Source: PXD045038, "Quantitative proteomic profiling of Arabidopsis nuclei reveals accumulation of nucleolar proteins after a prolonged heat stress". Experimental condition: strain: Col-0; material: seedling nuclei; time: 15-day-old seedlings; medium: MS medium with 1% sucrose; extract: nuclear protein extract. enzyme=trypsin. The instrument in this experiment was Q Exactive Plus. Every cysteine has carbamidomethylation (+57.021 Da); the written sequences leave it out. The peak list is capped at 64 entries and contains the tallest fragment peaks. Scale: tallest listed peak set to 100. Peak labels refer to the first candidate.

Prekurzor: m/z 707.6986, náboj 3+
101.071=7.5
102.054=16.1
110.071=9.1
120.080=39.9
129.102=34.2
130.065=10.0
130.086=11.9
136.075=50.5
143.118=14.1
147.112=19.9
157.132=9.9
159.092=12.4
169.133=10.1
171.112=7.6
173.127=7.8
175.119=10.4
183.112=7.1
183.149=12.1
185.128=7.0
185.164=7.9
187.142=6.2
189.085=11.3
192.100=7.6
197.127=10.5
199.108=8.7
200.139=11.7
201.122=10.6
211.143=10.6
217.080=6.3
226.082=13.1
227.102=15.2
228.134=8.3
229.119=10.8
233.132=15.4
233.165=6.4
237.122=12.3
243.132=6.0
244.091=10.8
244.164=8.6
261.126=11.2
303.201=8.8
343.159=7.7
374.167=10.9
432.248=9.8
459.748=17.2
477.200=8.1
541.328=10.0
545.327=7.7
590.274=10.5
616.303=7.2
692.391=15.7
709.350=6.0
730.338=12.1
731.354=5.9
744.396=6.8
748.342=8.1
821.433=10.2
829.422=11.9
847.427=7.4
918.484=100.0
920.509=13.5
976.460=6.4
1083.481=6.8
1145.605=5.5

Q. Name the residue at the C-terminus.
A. K, that is, lysine.

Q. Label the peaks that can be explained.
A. 147.112 y1 +K, 303.201 y3 +GV, 432.248 y4 +E, 545.327 y5 +I, 692.391 y6 +F, 821.433 y7 +E, 918.484 y8 +P, 459.748 y8 2+, 1145.605 y10 +NI, 261.126 b2 +M[Oxidation]L, 477.200 b4 +SE, 590.274 b5 +I, 748.342 b7 +GT, 847.427 b8 +V, 976.460 b9 +E, 129.102 y1-H2O, 130.086 y1-NH3, 197.127 b2-CH4SO, 730.338 b7-H2O, 829.422 b8-H2O, 233.132 a2, 143.118 int(IG-CO), 171.112 int(IG), 173.127 int(LS-CO), 183.112 int(LS-H2O), 183.149 int(IP-CO), 189.085 int(SE-CO), 199.108 int(PE-CO), 200.139 int(NI-CO), 201.122 int(LS), 211.143 int(IP), 217.080 int(SE), 226.082 int(EN-H2O), 227.102 int(PE), 228.134 int(NI), 229.119 int(VE), 243.132 int(EI), 244.091 int(EN), 343.159 int(VEN), 374.167 int(PEF), 102.054 imm(E), 120.080 imm(F)

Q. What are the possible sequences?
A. M[Oxidation]LSEIGTVENIPEFIEGVK (confidence 99%)

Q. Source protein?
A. Citrate synthase 3, peroxisomal (CSY3, Q9SJH7), residues 329 to 347 (shared; other genes: 2).

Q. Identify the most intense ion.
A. Assignment for m/z 918.484: y8, i.e. the last 8 residues (PEFIEGVK), charge 1+.

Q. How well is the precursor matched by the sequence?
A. Computed m/z 707.6977, giving +1.3 ppm error.

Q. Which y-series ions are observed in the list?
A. y1, y3, y4, y5, y6, y7, y8 and y10.